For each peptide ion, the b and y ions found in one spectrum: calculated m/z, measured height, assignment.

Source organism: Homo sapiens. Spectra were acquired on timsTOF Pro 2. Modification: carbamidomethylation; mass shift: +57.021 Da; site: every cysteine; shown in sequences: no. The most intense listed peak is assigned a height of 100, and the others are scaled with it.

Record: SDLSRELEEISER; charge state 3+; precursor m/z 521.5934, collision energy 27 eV
[1059.50,38] (b9), [1004.49,33] (y8),
[875.45,31] (y7), [762.36,32] (y6),
[738.37,45] (y12²⁺), [688.33,47] (b6),
[680.86,57] (y11²⁺), [633.32,22] (y5),
[624.31,42] (y10²⁺), [559.28,24] (b5),
[504.28,37] (y4), [391.19,100] (y3)

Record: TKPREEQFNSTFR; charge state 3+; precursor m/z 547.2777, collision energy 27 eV
[1157.52,12] (y9), [1016.52,4] (b8),
[899.44,5] (y7), [869.45,9] (b7),
[771.38,11] (y6), [769.89,13] (y12²⁺),
[741.39,12] (b6), [705.84,100] (y11²⁺),
[657.32,12] (y10²⁺), [624.31,23] (y5),
[565.78,12] (b9²⁺), [510.27,13] (y4),
[508.76,23] (b8²⁺), [423.24,7] (y3),
[230.15,11] (b2)

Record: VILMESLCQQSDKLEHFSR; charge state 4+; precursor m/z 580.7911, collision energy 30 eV
[1374.68,34] (y11), [1246.62,30] (y10),
[1118.56,52] (y9), [1054.50,22] (y17²⁺),
[1031.53,8] (y8), [997.96,100] (y16²⁺),
[932.44,90] (y15²⁺), [916.50,31] (y7),
[867.92,15] (y14²⁺), [824.40,64] (y13²⁺),
[788.40,45] (y6), [767.86,17] (y12²⁺),
[687.84,67] (y11²⁺), [675.32,76] (y5),
[559.78,57] (y9²⁺), [546.28,44] (y4),
[516.27,81] (y8²⁺), [458.75,57] (y7²⁺),
[409.22,70] (y3)

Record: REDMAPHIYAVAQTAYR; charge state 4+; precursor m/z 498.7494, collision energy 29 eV
[1113.51,2] (b9), [950.45,10] (b8),
[837.37,15] (b7), [709.36,11] (y6),
[700.31,14] (b6), [695.37,8] (y12²⁺),
[677.83,10] (b12²⁺), [638.33,8] (y5),
[603.26,32] (b5), [592.78,11] (b10²⁺),
[557.26,25] (b9²⁺), [532.22,25] (b4),
[510.27,46] (y4), [475.73,19] (b8²⁺),
[419.19,100] (b7²⁺), [409.22,14] (y3),
[401.18,32] (b3), [350.66,10] (b6²⁺),
[338.18,7] (y2), [286.15,12] (b2)

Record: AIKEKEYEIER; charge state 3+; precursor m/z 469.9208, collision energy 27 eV
[1095.53,23] (y8), [966.49,20] (y7),
[862.47,7] (b7), [838.39,17] (y6),
[709.35,88] (y5), [668.86,15] (y10²⁺),
[612.32,100] (y9²⁺), [548.27,6] (y8²⁺),
[546.29,20] (y4), [483.75,12] (y7²⁺),
[442.27,4] (b4), [417.25,55] (y3),
[313.22,8] (b3), [304.16,10] (y2)

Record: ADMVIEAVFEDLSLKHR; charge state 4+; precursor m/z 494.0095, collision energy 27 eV
[1243.68,24] (y10), [1144.61,28] (y9),
[997.54,35] (y8), [868.50,27] (y7),
[753.47,20] (y6), [730.34,36] (b7),
[722.38,29] (y12²⁺), [659.31,31] (b6),
[657.86,100] (y11²⁺), [640.39,9] (y5),
[622.34,30] (y10²⁺), [572.81,53] (y9²⁺),
[553.36,57] (y4), [530.26,32] (b5),
[434.75,16] (y7²⁺), [417.18,31] (b4),
[377.24,48] (y6²⁺), [312.18,44] (y2)

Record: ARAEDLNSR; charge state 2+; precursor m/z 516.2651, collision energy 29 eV
[857.41,18] (b8), [804.38,79] (y7),
[770.38,37] (b7), [733.35,56] (y6),
[656.34,41] (b6), [604.30,57] (y5),
[543.25,100] (b5), [489.28,65] (y4),
[428.23,46] (b4), [376.19,69] (y3),
[262.15,41] (y2), [228.15,22] (b2)

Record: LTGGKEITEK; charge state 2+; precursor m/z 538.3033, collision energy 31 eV
[962.52,100] (y9), [929.49,49] (b9),
[861.47,43] (y8), [804.45,55] (y7),
[800.45,48] (b8), [699.40,94] (b7),
[619.33,51] (y5), [586.32,52] (b6),
[490.29,21] (y4), [457.28,23] (b5),
[377.20,64] (y3)

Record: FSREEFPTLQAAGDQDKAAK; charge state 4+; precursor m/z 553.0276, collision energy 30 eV
[1107.55,21] (b9), [996.48,19] (b18²⁺),
[994.46,29] (b8), [974.49,11] (y10),
[903.45,29] (y9), [893.42,26] (b7),
[839.40,6] (b15²⁺), [832.42,43] (y8),
[796.36,54] (b6), [775.39,14] (y7),
[660.37,23] (y6), [658.84,50] (y13²⁺),
[649.29,100] (b5), [554.28,11] (b9²⁺),
[532.31,30] (y5), [520.25,26] (b4),
[497.74,26] (b8²⁺), [487.75,54] (y10²⁺),
[417.28,36] (y4), [416.71,19] (y8²⁺),
[391.21,36] (b3), [260.63,83] (b4²⁺)

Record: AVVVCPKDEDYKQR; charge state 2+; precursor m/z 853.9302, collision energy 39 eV
[1437.68,46] (y11), [1338.61,33] (y10),
[1178.58,96] (y9), [1113.52,8] (b10),
[1081.53,51] (y8), [838.41,29] (y6),
[709.36,36] (y5), [626.33,100] (b6),
[594.34,62] (y4), [529.28,58] (b5),
[431.27,24] (y3), [369.25,41] (b4),
[303.18,36] (y2), [270.18,83] (b3)

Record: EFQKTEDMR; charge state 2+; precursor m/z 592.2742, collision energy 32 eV
[1054.50,20] (y8), [1009.43,38] (b8),
[907.43,32] (y7), [878.39,47] (b7),
[779.37,87] (y6), [651.28,100] (y5),
[634.32,48] (b5), [550.23,33] (y4),
[533.27,27] (b4), [306.16,64] (y2)

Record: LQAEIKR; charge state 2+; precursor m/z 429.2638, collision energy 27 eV
[744.44,44] (y6), [616.38,100] (y5),
[555.31,28] (b5), [545.34,28] (y4),
[442.23,35] (b4), [416.30,27] (y3),
[303.21,31] (y2)